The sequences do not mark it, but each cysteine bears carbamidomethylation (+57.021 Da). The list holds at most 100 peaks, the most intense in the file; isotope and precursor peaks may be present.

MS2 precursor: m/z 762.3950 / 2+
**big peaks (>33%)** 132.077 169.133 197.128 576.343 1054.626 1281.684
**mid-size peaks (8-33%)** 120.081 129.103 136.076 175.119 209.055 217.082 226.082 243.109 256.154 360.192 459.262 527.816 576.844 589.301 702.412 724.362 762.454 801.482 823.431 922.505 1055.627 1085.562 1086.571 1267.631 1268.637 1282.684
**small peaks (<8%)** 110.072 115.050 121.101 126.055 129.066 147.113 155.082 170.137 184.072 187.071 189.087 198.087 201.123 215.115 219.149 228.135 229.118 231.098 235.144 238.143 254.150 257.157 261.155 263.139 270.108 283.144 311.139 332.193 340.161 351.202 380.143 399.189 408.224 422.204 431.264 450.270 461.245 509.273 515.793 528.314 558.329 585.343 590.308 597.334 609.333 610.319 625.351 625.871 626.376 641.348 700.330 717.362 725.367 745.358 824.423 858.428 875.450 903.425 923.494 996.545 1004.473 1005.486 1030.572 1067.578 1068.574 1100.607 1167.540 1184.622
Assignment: NQPVYVVNTTFGGK (very strong)
Modifications: none
Elemental formula: C69H106N18O21
Theoretical neutral mass: 1522.7780 Da
Share of listed intensity explained: 31%
Bonds covered: 11 of 13
From protein: Lipoprotein (MXAN_2793, Q1D8L3)
Neutral mass: 1522.775 Da
Residues whose order the peaks leave open: N1-Q2
Matched peaks: 120.08 imm F | 129.10 y(1)-H2O | 136.08 imm Y | 147.11 y(1) | 215.12 a(2) | 226.08 b(2)-NH3 | 243.11 b(2) | 261.16 y(3) | 340.16 b(3) | 360.19 internal PVY | 408.22 y(4) | 422.20 b(4)-NH3 | 459.26 internal PVYV | 509.27 y(5) | 558.33 internal PVYVV | 610.32 y(6) | 641.35 y(12)++ | 724.36 y(7) | 725.37 y(7) iso1 | 823.43 y(8) | 922.51 y(9) | 1085.56 y(10) | 1086.57 y(10) iso1 | 1184.62 y(11) | 1281.68 y(12) | 1282.68 y(12) iso1

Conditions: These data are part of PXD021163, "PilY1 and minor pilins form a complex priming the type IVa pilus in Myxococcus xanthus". Sample: Myxococcus xanthus DK 1622. Experimental condition: strain: DK1622 derivative. Enzyme: trypsin. Measured on Q Exactive.